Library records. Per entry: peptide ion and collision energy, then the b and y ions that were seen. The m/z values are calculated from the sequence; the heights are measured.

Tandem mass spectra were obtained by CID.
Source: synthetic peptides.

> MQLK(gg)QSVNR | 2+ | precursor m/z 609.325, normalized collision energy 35
[
175.119   4.00 = y1
260.106   52.00 = b2
289.162   27.00 = y2
372.197   4.00 = b5(2+)
373.190   26.00 = b3
388.230   17.00 = y3
415.713   1.00 = b6(2+)
423.233   7.00 = y6(2+)
475.262   58.01 = y4
479.775   73.00 = y7(2+)
522.269   13.00 = b8(2+)
543.804   17.00 = y8(2+)
603.321   49.00 = y5
615.328   5.00 = b4
743.387   23.00 = b5
830.419   13.00 = b6
845.459   79.00 = y6
929.487   18.99 = b7
958.543   100.00 = y7
1043.530   12.00 = b8
1086.601   4.00 = y8
]

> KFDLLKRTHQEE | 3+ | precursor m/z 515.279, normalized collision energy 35
[
277.103   1.00 = y2
391.198   4.00 = b3
405.162   3.00 = y3
451.285   7.00 = b7(2+)
464.236   1.00 = y7(2+)
501.808   3.00 = b8(2+)
504.282   48.00 = b4
542.221   1.00 = y4
570.338   17.00 = b9(2+)
577.320   15.00 = y9(2+)
617.366   7.00 = b5
634.367   45.00 = b10(2+)
643.268   4.00 = y5
698.888   11.00 = b11(2+)
708.367   100.00 = y11(2+)
799.369   2.00 = y6
]

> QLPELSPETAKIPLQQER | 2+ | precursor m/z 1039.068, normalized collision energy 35
[
668.361   2.78 = b6
705.391   16.66 = y12(2+)
748.907   8.33 = y13(2+)
770.416   100.00 = y6
805.449   22.22 = y14(2+)
883.500   22.22 = y7
918.497   100.00 = y16(2+)
975.039   5.55 = y17(2+)
995.504   2.78 = b9
1011.595   13.89 = y8
1066.542   5.55 = b10
1082.632   5.55 = y9
1183.679   8.33 = y10
1194.636   2.78 = b11
1307.721   16.66 = b12
1312.722   2.78 = y11
1409.775   47.22 = y12
1496.807   16.66 = y13
1835.986   2.78 = y16
]

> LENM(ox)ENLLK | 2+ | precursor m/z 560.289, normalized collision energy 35
[
243.134   24.00 = b2
244.166   2.00 = y4(2+)
260.197   9.00 = y2
357.177   3.00 = b3
373.281   6.00 = y3
439.226   37.99 = y7(2+)
487.324   10.00 = y4
504.212   13.00 = b4
616.366   13.00 = y5
633.255   3.00 = b5
747.298   3.00 = b6
763.402   9.00 = y6
860.382   9.00 = b7
877.445   100.00 = y7
973.466   9.00 = b8
1006.487   8.00 = y8
]

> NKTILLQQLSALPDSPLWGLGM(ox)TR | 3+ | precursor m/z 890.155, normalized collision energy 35
[
423.202   2.00 = y3
457.277   2.00 = b4
470.285   1.00 = b8(2+)
475.250   1.00 = y8(2+)
480.223   13.00 = y4
523.776   6.00 = y9(2+)
526.827   2.00 = b9(2+)
567.292   8.00 = y10(2+)
570.361   7.00 = b5
593.308   5.00 = y5
605.861   18.01 = b11(2+)
624.806   4.00 = y11(2+)
650.329   36.01 = y6
662.403   25.00 = b12(2+)
673.332   97.02 = y12(2+)
683.445   14.00 = b6
710.930   2.00 = b13(2+)
729.874   21.00 = y13(2+)
765.393   3.00 = y14(2+)
768.443   6.00 = b14(2+)
808.909   7.00 = y15(2+)
811.504   12.00 = b7
836.408   20.00 = y7
860.486   2.00 = b16(2+)
865.451   3.00 = y16(2+)
917.028   5.00 = b17(2+)
929.480   5.00 = y17(2+)
939.562   3.00 = b8
949.492   4.00 = y8
993.509   9.00 = y18(2+)
1010.067   18.01 = b18(2+)
1038.578   5.00 = b19(2+)
1046.545   24.00 = y9
1050.051   2.00 = y19(2+)
1052.646   6.00 = b9
1095.120   15.00 = b20(2+)
1106.593   4.00 = y20(2+)
1123.631   3.00 = b21(2+)
1133.577   9.00 = y10
1139.678   4.00 = b10
1197.149   2.00 = b22(2+)
1210.715   14.00 = b11
1213.659   1.00 = y22(2+)
1247.672   2.00 = b23(2+)
1248.604   7.00 = y11
1323.799   46.00 = b12
1345.657   100.00 = y12
1458.741   4.00 = y13
1529.778   2.00 = y14
1535.879   1.00 = b14
1616.810   2.00 = y15
1622.911   2.00 = b15
]

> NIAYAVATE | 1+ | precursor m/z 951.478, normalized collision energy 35
[
299.171   1.00 = b3
419.214   3.00 = y4
462.235   4.00 = b4
490.251   5.00 = y5
533.272   20.00 = b5
632.340   75.00 = b6
653.314   11.00 = y6
703.377   64.01 = b7
724.351   11.00 = y7
804.425   100.00 = b8
837.435   1.00 = y8
]

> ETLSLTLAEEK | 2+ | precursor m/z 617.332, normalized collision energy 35
[
231.098   3.00 = b2
276.155   9.00 = y2
344.182   2.00 = b3
405.198   22.00 = y3
431.214   3.00 = b4
445.745   1.00 = y8(2+)
476.235   40.99 = y4
502.287   10.00 = y9(2+)
544.298   5.00 = b5
552.811   8.00 = y10(2+)
589.319   68.02 = y5
645.345   3.00 = b6
690.367   100.00 = y6
758.429   3.00 = b7
803.451   32.01 = y7
829.467   4.00 = b8
890.483   37.01 = y8
958.509   3.00 = b9
1003.567   16.00 = y9
1087.552   2.00 = b10
]

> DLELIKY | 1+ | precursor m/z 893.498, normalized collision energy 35
[
310.176   17.00 = y2
358.161   49.00 = b3
423.260   9.00 = y3
471.245   100.00 = b4
536.344   10.00 = y4
584.329   49.00 = b5
665.387   5.00 = y5
712.424   14.00 = b6
778.471   20.00 = y6
]

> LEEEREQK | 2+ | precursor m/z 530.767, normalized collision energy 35
[
243.134   38.99 = b2
275.171   18.99 = y2
329.164   2.00 = b5(2+)
345.182   4.00 = y5(2+)
372.177   10.00 = b3
404.214   2.00 = y3
409.704   66.02 = y6(2+)
474.225   31.01 = y7(2+)
501.219   13.00 = b4
560.315   27.00 = y4
657.320   4.00 = b5
689.358   30.00 = y5
786.363   100.00 = b6
818.400   70.02 = y6
914.421   49.00 = b7
947.443   4.00 = y7
]

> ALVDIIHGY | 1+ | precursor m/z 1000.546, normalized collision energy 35
[
376.162   49.00 = y3
399.224   8.00 = b4
489.246   17.00 = y4
512.308   22.00 = b5
602.330   12.00 = y5
625.392   18.99 = b6
717.357   23.00 = y6
762.451   100.00 = b7
816.425   7.00 = y7
819.472   64.01 = b8
]

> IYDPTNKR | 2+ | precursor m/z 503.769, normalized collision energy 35
[
175.119   2.00 = y1
277.155   14.00 = b2
303.214   2.00 = y2
308.182   35.01 = y5(2+)
365.696   32.01 = y6(2+)
392.182   30.00 = b3
417.257   2.00 = y3
447.227   35.01 = y7(2+)
489.234   2.00 = b4
518.305   4.00 = y4
615.357   100.00 = y5
730.384   64.01 = y6
893.448   8.00 = y7
]